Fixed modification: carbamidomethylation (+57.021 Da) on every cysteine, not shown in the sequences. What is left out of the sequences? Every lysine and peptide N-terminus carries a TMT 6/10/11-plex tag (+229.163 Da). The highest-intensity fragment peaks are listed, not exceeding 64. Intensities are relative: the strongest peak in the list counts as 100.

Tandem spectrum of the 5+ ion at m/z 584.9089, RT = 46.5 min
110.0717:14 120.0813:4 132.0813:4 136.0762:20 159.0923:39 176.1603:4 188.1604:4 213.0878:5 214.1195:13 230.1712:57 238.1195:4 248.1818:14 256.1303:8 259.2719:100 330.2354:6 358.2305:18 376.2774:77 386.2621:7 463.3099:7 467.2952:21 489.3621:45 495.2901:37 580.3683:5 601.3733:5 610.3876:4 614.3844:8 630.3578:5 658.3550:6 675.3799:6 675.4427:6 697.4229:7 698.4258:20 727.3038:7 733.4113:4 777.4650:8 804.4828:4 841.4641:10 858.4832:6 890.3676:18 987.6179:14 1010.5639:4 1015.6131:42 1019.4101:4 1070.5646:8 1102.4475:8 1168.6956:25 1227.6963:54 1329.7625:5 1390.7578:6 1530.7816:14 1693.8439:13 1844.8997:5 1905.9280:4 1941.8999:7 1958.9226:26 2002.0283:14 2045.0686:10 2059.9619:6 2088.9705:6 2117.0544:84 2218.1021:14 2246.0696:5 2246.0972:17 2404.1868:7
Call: GAHYKPDYPERNDDEWLK
Assignment confidence: confident, 99%
Modified residues: only the fixed ones | Calculated mass: 2919.5124 Da | Error: -1.5 ppm | Explained intensity: 62% | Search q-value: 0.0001 | Organism: Bacillus subtilis
Annotation: 2117.0544 is b14, 376.2774 is y1, 230.1712 is tag ion, 1227.6963 is b7, 489.3621 is y2, 1015.6131 is b5, 159.0923 is Imm-W, 495.2901 is b3, 467.2952 is a3, 136.0762 is Imm-Y, 358.2305 is b2, 2246.0972 is b15, 110.0717 is Imm-H, 1530.7816 is y10, 987.6179 is a5, 2218.1021 is a15, 2002.0283 is b13, 1693.8439 is y11, 727.3038 is internal PERNDD, 330.2354 is a2, 1390.7578 is b8, 658.3550 is b4, 675.4427 is y3, 213.0878 is internal PD, 630.3578 is a4, 1905.9280 is y13, 733.4113 is internal YKPD, 804.4828 is y4

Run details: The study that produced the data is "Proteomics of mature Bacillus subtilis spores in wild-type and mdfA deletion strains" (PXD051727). Material from Bacillus subtilis PY79 was analysed. Experimental condition: strain: PY79; material: mature spores; extract: high pH reversed-phase peptide fraction; fraction: 4. Proteolysis was carried out with trypsin. Spectra from Orbitrap Fusion.